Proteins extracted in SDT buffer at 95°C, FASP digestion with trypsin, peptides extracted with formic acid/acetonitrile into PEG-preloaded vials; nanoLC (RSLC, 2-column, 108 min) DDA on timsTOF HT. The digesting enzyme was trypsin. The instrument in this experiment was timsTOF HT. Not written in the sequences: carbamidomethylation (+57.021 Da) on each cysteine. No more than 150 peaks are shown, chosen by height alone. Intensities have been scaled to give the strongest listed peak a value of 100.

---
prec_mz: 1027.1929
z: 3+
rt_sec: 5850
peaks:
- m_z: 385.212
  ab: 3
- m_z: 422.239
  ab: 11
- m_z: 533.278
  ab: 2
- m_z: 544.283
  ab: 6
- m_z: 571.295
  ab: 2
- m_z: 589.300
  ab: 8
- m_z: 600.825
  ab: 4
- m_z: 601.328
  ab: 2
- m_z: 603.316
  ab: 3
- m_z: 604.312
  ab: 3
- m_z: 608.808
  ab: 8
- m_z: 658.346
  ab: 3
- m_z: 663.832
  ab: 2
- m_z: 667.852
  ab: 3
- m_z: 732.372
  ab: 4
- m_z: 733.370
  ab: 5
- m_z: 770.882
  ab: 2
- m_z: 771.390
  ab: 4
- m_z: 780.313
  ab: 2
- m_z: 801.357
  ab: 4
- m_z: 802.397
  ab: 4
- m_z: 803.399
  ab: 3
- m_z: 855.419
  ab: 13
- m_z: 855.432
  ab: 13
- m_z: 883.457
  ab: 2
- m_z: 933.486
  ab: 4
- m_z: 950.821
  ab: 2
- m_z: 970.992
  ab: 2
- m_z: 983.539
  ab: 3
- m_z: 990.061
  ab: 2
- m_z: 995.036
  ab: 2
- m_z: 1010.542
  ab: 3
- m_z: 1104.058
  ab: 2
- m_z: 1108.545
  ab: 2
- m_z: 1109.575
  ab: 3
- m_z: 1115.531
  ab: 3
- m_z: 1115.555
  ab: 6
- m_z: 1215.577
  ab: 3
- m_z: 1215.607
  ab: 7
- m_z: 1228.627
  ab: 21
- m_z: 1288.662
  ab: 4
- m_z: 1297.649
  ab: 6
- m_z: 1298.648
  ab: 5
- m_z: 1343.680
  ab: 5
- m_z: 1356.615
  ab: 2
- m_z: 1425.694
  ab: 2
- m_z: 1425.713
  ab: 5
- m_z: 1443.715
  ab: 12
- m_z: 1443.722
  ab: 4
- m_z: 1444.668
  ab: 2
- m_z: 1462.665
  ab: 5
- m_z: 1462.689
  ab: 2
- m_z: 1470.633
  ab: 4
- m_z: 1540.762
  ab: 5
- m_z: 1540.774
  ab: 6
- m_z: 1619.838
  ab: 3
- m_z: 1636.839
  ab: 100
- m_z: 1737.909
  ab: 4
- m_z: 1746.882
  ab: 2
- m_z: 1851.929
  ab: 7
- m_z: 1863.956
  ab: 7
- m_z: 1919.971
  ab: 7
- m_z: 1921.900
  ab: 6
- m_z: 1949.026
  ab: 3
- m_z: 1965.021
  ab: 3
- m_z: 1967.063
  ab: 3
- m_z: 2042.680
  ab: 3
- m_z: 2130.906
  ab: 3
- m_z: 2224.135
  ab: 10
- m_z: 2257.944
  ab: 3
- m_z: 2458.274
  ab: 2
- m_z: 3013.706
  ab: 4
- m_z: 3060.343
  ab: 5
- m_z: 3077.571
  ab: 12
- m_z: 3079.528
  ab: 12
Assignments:
ion	m/z
y3 +QFK	422.24
y10	1215.61
y11 +Q	1343.68
y14 +PPV	1636.84
y16 +SQ	1851.93
y17 +I	1965.02
b8	855.43
b10 +PY	1115.56
b11 +I	1228.63
b13 +SQ	1443.72
b14 +P	1540.77
y11-NH3++	663.83
y15-H2O	1746.88
y19-H2O++	1104.06
b12-H2O	1297.65
b13-H2O	1425.71
b15-H2O	1619.84
internal PYISQ	589.30
b12-H2O 13C	1298.65
Hits:
- LPIEMDGVPYISQPPVQPGESFIYQFK	90%
PTMs: none | Chemical formula: C145H215N31O41S | Mass error: +5.1 ppm | Explained intensity: 48% | Bond coverage: 8 of 26 | Order not fixed by the main ion series: L1-V8, P9-Y10, S12-Q13, P15-V16, P18-Y24, Q25-K27